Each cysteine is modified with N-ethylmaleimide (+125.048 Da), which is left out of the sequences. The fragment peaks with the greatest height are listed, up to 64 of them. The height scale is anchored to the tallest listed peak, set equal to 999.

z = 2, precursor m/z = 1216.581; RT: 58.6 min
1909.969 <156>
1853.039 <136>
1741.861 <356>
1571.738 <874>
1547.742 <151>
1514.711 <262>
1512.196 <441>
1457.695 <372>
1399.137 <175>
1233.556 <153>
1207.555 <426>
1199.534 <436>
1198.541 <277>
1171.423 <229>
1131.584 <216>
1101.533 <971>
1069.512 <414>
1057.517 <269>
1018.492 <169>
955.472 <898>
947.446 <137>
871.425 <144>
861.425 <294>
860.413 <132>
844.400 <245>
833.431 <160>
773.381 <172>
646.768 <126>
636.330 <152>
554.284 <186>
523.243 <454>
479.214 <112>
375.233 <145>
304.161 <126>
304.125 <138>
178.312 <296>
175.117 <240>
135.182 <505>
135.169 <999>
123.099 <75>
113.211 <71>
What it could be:
- FFGGNPAGIGGPGGDLASSHLSSSSR: 0.99
Mods: none
Chemical formula: C104H158N32O36
Calculated monoisotopic mass: 2431.1516 Da
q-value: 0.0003
Explained peaks:
mz,ion
175.117,y1+
523.243,y5+
636.330,y6+
773.381,y7+
860.413,y8+
947.446,y9+
1018.492,y10+
1131.584,y11+
1457.695,y15+
1514.711,y16+
1571.738,y17+
1741.861,y19+
871.425,y19++
1909.969,y21+
1069.512,y24++
861.425,b9+
955.472,b21++
844.400,b9-NH3+
833.431,a9+
1207.555,parent-H2O++

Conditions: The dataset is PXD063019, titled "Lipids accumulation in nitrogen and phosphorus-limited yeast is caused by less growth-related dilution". The study covers Yarrowia lipolytica and Rhodotorula toruloides. The sample: strain: IFO0880; material: cells; method: label-free data-dependent acquisition, Orbitrap Fusion Lumos. Proteins were cut into peptides with trypsin. Method used for fragmentation: HCD.